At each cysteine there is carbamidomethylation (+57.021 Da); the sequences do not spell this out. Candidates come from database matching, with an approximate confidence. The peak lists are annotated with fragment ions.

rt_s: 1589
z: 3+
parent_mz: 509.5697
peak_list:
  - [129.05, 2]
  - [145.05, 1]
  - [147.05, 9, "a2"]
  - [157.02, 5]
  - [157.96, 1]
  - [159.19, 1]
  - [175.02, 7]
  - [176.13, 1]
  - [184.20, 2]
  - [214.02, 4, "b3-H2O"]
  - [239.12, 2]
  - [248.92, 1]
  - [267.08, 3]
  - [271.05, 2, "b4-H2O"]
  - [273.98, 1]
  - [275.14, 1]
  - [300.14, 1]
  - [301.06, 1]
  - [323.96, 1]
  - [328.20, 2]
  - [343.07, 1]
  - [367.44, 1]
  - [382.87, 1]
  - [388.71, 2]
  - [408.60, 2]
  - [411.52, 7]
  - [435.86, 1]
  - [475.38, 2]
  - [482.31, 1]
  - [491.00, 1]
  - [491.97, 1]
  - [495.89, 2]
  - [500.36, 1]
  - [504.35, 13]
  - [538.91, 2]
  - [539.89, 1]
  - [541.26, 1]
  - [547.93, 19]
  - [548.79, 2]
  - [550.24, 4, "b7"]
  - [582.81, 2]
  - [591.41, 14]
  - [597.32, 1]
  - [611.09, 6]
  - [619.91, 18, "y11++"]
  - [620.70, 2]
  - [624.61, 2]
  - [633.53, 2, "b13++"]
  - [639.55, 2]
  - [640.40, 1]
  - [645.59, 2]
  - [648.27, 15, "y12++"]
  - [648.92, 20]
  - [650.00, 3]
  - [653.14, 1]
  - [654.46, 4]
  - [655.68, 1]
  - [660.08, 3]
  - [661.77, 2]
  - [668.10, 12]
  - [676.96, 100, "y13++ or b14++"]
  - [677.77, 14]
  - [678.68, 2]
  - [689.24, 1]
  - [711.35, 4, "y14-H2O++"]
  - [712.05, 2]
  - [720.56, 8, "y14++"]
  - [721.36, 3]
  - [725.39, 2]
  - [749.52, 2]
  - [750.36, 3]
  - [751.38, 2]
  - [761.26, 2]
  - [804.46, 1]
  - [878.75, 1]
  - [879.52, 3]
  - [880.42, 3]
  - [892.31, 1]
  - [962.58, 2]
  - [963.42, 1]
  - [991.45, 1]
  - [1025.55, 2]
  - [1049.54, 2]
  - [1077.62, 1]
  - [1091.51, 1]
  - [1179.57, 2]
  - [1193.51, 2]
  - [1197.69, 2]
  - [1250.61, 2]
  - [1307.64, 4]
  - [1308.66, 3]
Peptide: SSGGSSSRSNSDRSR
Est. probability: 99%
Formula: C54H95N25O27
Share of listed intensity explained: 41%
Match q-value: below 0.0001
Stretches of unproven order: S2-G3, R8-R13, S14-R15

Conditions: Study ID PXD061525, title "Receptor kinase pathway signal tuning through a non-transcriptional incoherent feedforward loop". Origin (species): Arabidopsis thaliana. The study asks how CLE45 peptide signalling through the receptor kinase BAM3 regulates its downstream effector MAKR5 in Arabidopsis vascular development. MAKR5-GFP was immunoprecipitated from wild-type or bam3-2 backgrounds after mock or CLE45 treatment in three experiments (roots, seedlings, VISUAL-assay cotyledons). Interactors and MAKR5 phosphorylation were analysed by LC-MS/MS. Recorded for this sample: treatment: CLE45 peptide; material: roots; dose: 20 nM; time: 3 h treatment; extract: anti-GFP immunoprecipitate, gel lane 15-250 kDa. Peptides were generated by digestion with trypsin. The spectra were recorded on Orbitrap Fusion. MS2 resolution: low (0.5 m/z tolerance).